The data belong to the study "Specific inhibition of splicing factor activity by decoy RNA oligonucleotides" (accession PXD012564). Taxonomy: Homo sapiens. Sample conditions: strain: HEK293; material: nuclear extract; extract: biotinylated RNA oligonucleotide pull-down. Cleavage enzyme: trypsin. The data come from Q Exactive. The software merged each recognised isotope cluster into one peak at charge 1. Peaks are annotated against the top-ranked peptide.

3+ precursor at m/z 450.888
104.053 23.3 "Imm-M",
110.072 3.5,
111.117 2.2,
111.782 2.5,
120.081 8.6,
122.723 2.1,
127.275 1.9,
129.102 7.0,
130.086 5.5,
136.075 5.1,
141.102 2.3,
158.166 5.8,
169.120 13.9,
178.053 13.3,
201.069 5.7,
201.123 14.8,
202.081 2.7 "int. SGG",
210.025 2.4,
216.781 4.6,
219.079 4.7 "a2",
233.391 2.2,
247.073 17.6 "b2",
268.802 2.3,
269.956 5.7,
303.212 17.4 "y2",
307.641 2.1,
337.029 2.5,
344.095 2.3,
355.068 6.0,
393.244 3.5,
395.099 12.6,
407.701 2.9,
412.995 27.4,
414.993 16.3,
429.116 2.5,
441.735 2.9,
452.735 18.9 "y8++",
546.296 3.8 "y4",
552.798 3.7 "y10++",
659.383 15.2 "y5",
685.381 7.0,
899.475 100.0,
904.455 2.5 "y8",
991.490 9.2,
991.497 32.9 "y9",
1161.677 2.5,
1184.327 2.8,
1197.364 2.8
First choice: MDLSGGMLQDKR [confident]
Modified residues: none
Formula: C54H95N17O19S2
Matched intensity: 31%
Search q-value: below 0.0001
Species: Homo sapiens
Precursor neutral mass: 1349.642 Da